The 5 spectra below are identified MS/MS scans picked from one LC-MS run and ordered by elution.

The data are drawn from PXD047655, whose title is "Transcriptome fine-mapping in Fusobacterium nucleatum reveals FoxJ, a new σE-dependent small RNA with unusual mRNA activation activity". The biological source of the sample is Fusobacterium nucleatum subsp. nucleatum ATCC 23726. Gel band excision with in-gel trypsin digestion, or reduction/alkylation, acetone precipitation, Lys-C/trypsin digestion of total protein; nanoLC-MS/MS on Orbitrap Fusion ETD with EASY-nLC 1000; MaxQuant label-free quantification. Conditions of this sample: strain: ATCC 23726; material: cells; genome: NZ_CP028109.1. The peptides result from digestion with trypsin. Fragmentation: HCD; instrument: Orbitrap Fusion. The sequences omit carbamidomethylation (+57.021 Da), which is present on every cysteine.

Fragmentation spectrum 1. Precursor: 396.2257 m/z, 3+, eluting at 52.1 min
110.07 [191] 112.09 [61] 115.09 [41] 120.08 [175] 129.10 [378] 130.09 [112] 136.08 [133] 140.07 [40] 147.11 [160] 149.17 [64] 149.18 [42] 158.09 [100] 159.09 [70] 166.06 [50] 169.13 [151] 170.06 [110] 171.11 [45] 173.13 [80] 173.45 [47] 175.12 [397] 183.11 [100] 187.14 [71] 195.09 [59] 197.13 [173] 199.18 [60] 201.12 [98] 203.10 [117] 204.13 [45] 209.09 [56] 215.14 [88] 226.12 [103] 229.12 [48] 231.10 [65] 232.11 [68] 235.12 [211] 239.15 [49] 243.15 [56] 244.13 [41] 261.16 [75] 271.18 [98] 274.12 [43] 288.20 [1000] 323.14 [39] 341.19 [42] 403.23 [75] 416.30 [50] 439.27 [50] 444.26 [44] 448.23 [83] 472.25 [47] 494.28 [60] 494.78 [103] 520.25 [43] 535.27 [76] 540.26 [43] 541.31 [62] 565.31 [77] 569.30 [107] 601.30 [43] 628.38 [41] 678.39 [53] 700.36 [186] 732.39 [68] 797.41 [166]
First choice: TPVRSEIDLR with an M+1 precursor (prob. 99%)
Molecular formula: C50H88N16O17; Bonds covered: 6 of 9; Order taken from the database: T1-P2, V3-R4, E6-I7
Peaks accounted for:
110.07 [191] [unknown] 112.09 [61] [imm(R-NH3)] 115.09 [41] [unknown] 120.08 [175] [unknown] 129.10 [378] [unknown] 130.09 [112] [unknown] 136.08 [133] [unknown] 140.07 [40] [unknown] 147.11 [160] [unknown] 149.17 [64] [unknown] 149.18 [42] [unknown] 158.09 [100] [y1-NH3] 159.09 [70] [unknown] 166.06 [50] [unknown] 169.13 [151] [unknown] 170.06 [110] [unknown] 171.11 [45] [a2] 173.13 [80] [unknown] 173.45 [47] [unknown] 175.12 [397] [y1] 183.11 [100] [unknown] 187.14 [71] [unknown] 195.09 [59] [unknown] 197.13 [173] [unknown] 199.18 [60] [unknown] 201.12 [98] [unknown] 203.10 [117] [unknown] 204.13 [45] [unknown] 209.09 [56] [unknown] 215.14 [88] [unknown] 226.12 [103] [unknown] 229.12 [48] [unknown] 231.10 [65] [unknown] 232.11 [68] [unknown] 235.12 [211] [unknown] 239.15 [49] [unknown] 243.15 [56] [unknown] 244.13 [41] [unknown] 261.16 [75] [unknown] 271.18 [98] [y2-NH3] 274.12 [43] [unknown] 288.20 [1000] [y2] 323.14 [39] [unknown] 341.19 [42] [unknown] 403.23 [75] [y3] 416.30 [50] [unknown] 439.27 [50] [unknown] 444.26 [44] [unknown] 448.23 [83] [unknown] 472.25 [47] [internal VRSE] 494.28 [60] [y8(2+)] 494.78 [103] [y8(2+) M+1] 520.25 [43] [unknown] 535.27 [76] [unknown] 540.26 [43] [unknown] 541.31 [62] [b5] 565.31 [77] [unknown] 569.30 [107] [internal PVRSE] 601.30 [43] [unknown] 628.38 [41] [unknown] 678.39 [53] [unknown] 700.36 [186] [unknown] 732.39 [68] [y6] 797.41 [166] [unknown]

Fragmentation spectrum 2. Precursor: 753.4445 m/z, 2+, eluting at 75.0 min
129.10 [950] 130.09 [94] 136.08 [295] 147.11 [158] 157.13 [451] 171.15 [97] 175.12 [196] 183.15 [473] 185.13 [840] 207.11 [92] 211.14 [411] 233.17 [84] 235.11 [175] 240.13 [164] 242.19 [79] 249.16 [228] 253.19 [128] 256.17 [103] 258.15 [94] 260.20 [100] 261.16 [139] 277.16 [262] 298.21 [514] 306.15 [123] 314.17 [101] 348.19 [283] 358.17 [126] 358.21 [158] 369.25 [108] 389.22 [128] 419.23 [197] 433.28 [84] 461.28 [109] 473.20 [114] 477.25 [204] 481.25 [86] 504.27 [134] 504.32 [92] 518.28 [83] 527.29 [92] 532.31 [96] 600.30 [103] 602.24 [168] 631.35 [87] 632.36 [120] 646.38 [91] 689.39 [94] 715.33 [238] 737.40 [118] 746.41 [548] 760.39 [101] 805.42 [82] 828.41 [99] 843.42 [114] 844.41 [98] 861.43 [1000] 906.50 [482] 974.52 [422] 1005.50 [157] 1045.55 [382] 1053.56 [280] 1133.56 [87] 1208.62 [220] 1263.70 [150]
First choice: LKPIFPYKLEEK with an M+1 precursor (prob. 90%)
Molecular formula: C74H117N15O18; Bonds covered: 6 of 11; Order taken from the database: L1-K2, P3-I4, P6-Y7, L9-E11
Peaks accounted for:
129.10 [950] [y1-H2O] 130.09 [94] [y1-NH3] 136.08 [295] [imm(Y)] 147.11 [158] [y1] 157.13 [451] [unknown] 171.15 [97] [unknown] 175.12 [196] [unknown] 183.15 [473] [unknown] 185.13 [840] [unknown] 207.11 [92] [unknown] 211.14 [411] [unknown] 233.17 [84] [unknown] 235.11 [175] [unknown] 240.13 [164] [unknown] 242.19 [79] [b2] 249.16 [228] [unknown] 253.19 [128] [unknown] 256.17 [103] [unknown] 258.15 [94] [y2-H2O] 260.20 [100] [unknown] 261.16 [139] [unknown] 277.16 [262] [unknown] 298.21 [514] [unknown] 306.15 [123] [unknown] 314.17 [101] [unknown] 348.19 [283] [unknown] 358.17 [126] [unknown] 358.21 [158] [unknown] 369.25 [108] [unknown] 389.22 [128] [unknown] 419.23 [197] [unknown] 433.28 [84] [unknown] 461.28 [109] [unknown] 473.20 [114] [unknown] 477.25 [204] [unknown] 481.25 [86] [unknown] 504.27 [134] [unknown] 504.32 [92] [unknown] 518.28 [83] [y4] 527.29 [92] [y8(2+)] 532.31 [96] [unknown] 600.30 [103] [unknown] 602.24 [168] [unknown] 631.35 [87] [unknown] 632.36 [120] [y10(2+)] 646.38 [91] [y5] 689.39 [94] [unknown] 715.33 [238] [unknown] 737.40 [118] [unknown] 746.41 [548] [unknown] 760.39 [101] [unknown] 805.42 [82] [unknown] 828.41 [99] [unknown] 843.42 [114] [unknown] 844.41 [98] [unknown] 861.43 [1000] [unknown] 906.50 [482] [y7] 974.52 [422] [unknown] 1005.50 [157] [unknown] 1045.55 [382] [unknown] 1053.56 [280] [y8] 1133.56 [87] [unknown] 1208.62 [220] [unknown] 1263.70 [150] [y10]

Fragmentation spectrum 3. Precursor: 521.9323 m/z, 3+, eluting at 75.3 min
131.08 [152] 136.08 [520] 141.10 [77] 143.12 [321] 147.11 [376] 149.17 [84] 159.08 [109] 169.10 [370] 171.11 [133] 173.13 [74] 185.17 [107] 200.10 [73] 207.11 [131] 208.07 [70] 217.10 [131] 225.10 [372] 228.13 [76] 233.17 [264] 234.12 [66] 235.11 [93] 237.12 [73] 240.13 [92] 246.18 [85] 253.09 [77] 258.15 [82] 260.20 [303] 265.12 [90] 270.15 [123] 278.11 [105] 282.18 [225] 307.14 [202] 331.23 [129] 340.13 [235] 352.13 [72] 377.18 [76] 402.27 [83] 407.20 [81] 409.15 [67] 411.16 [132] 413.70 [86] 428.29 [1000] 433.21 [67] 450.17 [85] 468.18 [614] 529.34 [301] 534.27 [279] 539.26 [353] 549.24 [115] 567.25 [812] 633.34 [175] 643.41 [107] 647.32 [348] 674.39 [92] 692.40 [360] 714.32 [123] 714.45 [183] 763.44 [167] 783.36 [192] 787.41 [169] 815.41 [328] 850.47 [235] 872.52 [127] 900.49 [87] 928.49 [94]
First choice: SHN[Deamidated]AGVFSAYTPAIK (prob. 99%)
Molecular formula: C71H106N18O22; Bonds covered: 13 of 14; Order taken from the database: S1-H2
Peaks accounted for:
131.08 [152] [internal SA-CO] 136.08 [520] [imm(Y)] 141.10 [77] [internal PA-CO] 143.12 [321] [unknown] 147.11 [376] [y1] 149.17 [84] [unknown] 159.08 [109] [internal SA] 169.10 [370] [internal PA] 171.11 [133] [unknown] 173.13 [74] [unknown] 185.17 [107] [unknown] 200.10 [73] [unknown] 207.11 [131] [internal FS-CO] 208.07 [70] [unknown] 217.10 [131] [internal FS-H2O] 225.10 [372] [b2] 228.13 [76] [internal AGV] 233.17 [264] [unknown] 234.12 [66] [unknown] 235.11 [93] [internal FS] 237.12 [73] [internal YT-CO] 240.13 [92] [unknown] 246.18 [85] [unknown] 253.09 [77] [internal HN[Deamidated]] 258.15 [82] [unknown] 260.20 [303] [y2] 265.12 [90] [internal YT] 270.15 [123] [internal TPA] 278.11 [105] [unknown] 282.18 [225] [internal PAI] 307.14 [202] [unknown] 331.23 [129] [y3] 340.13 [235] [b3] 352.13 [72] [unknown] 377.18 [76] [unknown] 402.27 [83] [unknown] 407.20 [81] [unknown] 409.15 [67] [unknown] 411.16 [132] [b4] 413.70 [86] [unknown] 428.29 [1000] [y4] 433.21 [67] [internal AYTP] 450.17 [85] [b5-H2O] 468.18 [614] [b5] 529.34 [301] [y5] 534.27 [279] [unknown] 539.26 [353] [a6] 549.24 [115] [b6-H2O] 567.25 [812] [b6] 633.34 [175] [unknown] 643.41 [107] [unknown] 647.32 [348] [unknown] 674.39 [92] [y6-H2O] 692.40 [360] [y6] 714.32 [123] [b7] 714.45 [183] [unknown] 763.44 [167] [y7] 783.36 [192] [unknown] 787.41 [169] [unknown] 815.41 [328] [unknown] 850.47 [235] [y8] 872.52 [127] [unknown] 900.49 [87] [unknown] 928.49 [94] [unknown]

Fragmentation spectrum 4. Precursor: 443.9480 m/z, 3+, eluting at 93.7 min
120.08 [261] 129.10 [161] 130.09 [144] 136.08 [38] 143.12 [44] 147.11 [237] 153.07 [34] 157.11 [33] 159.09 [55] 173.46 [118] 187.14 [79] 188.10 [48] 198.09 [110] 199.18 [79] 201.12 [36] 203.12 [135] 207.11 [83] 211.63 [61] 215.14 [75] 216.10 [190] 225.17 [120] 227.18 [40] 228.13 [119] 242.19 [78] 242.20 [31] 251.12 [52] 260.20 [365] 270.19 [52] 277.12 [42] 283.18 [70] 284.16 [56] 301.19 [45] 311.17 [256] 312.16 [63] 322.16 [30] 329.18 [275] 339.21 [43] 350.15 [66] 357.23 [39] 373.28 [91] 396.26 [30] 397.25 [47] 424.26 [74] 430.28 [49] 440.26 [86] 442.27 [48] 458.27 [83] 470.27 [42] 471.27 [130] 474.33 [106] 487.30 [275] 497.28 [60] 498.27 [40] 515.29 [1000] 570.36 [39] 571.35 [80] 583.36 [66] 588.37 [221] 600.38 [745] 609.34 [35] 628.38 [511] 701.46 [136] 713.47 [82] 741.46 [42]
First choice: RISTGLLNTILK with an M+1 precursor (prob. 99%)
Molecular formula: C59H109N17O17; Bonds covered: 10 of 11; Order taken from the database: R1-I2
Peaks accounted for:
120.08 [261] [unknown] 129.10 [161] [y1-H2O] 130.09 [144] [y1-NH3] 136.08 [38] [unknown] 143.12 [44] [unknown] 147.11 [237] [y1] 153.07 [34] [unknown] 157.11 [33] [unknown] 159.09 [55] [unknown] 173.46 [118] [unknown] 187.14 [79] [y3(2+)] 188.10 [48] [internal NT-CO] 198.09 [110] [internal NT-H2O] 199.18 [79] [internal LL-CO] 201.12 [36] [internal IS] 203.12 [135] [unknown] 207.11 [83] [unknown] 211.63 [61] [unknown] 215.14 [75] [internal TI] 216.10 [190] [internal NT] 225.17 [120] [unknown] 227.18 [40] [internal LL] 228.13 [119] [internal LN] 242.19 [78] [y2-H2O] 242.20 [31] [a2] 251.12 [52] [unknown] 260.20 [365] [y2] 270.19 [52] [b2] 277.12 [42] [unknown] 283.18 [70] [unknown] 284.16 [56] [unknown] 301.19 [45] [unknown] 311.17 [256] [internal LNT-H2O] 312.16 [63] [unknown] 322.16 [30] [unknown] 329.18 [275] [internal LNT] 339.21 [43] [b3-H2O] 350.15 [66] [unknown] 357.23 [39] [b3] 373.28 [91] [y3] 396.26 [30] [unknown] 397.25 [47] [unknown] 424.26 [74] [unknown] 430.28 [49] [a4] 440.26 [86] [b4-H2O] 442.27 [48] [internal LLNT] 458.27 [83] [b4] 470.27 [42] [unknown] 471.27 [130] [unknown] 474.33 [106] [y4] 487.30 [275] [a5] 497.28 [60] [b5-H2O] 498.27 [40] [b5-NH3] 515.29 [1000] [b5] 570.36 [39] [y5-H2O] 571.35 [80] [y5-NH3] 583.36 [66] [b11-NH3(2+)] 588.37 [221] [y5] 600.38 [745] [a6] 609.34 [35] [unknown] 628.38 [511] [b6] 701.46 [136] [y6] 713.47 [82] [a7] 741.46 [42] [b7]

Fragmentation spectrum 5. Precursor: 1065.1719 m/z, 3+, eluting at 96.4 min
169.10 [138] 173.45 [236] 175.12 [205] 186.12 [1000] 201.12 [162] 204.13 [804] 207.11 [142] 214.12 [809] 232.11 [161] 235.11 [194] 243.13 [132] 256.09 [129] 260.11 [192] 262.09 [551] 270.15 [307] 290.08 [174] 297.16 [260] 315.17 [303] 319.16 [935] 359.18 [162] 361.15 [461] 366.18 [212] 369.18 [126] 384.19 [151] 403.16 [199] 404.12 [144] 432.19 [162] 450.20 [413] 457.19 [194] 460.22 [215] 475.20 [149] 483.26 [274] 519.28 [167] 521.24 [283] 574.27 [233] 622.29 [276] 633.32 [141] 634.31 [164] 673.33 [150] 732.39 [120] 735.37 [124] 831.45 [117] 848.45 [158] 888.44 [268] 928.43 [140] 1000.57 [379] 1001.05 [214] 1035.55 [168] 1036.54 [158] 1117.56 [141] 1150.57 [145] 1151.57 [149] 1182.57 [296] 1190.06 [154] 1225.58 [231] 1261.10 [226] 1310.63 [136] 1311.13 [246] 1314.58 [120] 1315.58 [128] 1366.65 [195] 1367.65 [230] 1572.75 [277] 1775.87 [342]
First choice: NVTCVVAACENSIGPNAYRPGDILTAMN[Deamidated]GK (prob. 99%)
Molecular formula: C133H217N39O46S3; Bonds covered: 16 of 29; Order taken from the database: N1-V2, C9-I13, G14-R19, P20-D22, G29-K30
Peaks accounted for:
169.10 [138] [unknown] 173.45 [236] [unknown] 175.12 [205] [unknown] 186.12 [1000] [a2] 201.12 [162] [internal VT] 204.13 [804] [y2] 207.11 [142] [internal AY-CO] 214.12 [809] [b2] 232.11 [161] [internal CV-CO] 235.11 [194] [internal AY] 243.13 [132] [unknown] 256.09 [129] [unknown] 260.11 [192] [internal CV] 262.09 [551] [internal TC] 270.15 [307] [unknown] 290.08 [174] [internal CE] 297.16 [260] [b3-H2O] 315.17 [303] [b3] 319.16 [935] [y3] 359.18 [162] [internal CVV] 361.15 [461] [internal VTC] 366.18 [212] [unknown] 369.18 [126] [unknown] 384.19 [151] [unknown] 403.16 [199] [unknown] 404.12 [144] [internal CEN] 432.19 [162] [y4-H2O] 450.20 [413] [y4] 457.19 [194] [b4-H2O] 460.22 [215] [internal VTCV] 475.20 [149] [b4] 483.26 [274] [unknown] 519.28 [167] [unknown] 521.24 [283] [y5] 574.27 [233] [b5] 622.29 [276] [y6] 633.32 [141] [unknown] 634.31 [164] [unknown] 673.33 [150] [b6] 732.39 [120] [unknown] 735.37 [124] [y7] 831.45 [117] [unknown] 848.45 [158] [y8] 888.44 [268] [y17(2+)] 928.43 [140] [unknown] 1000.57 [379] [unknown] 1001.05 [214] [unknown] 1035.55 [168] [unknown] 1036.54 [158] [unknown] 1117.56 [141] [y11] 1150.57 [145] [unknown] 1151.57 [149] [unknown] 1182.57 [296] [unknown] 1190.06 [154] [y22(2+)] 1225.58 [231] [y23(2+)] 1261.10 [226] [y24(2+)] 1310.63 [136] [y25(2+)] 1311.13 [246] [y25(2+) M+1] 1314.58 [120] [unknown] 1315.58 [128] [unknown] 1366.65 [195] [unknown] 1367.65 [230] [unknown] 1572.75 [277] [unknown] 1775.87 [342] [y17]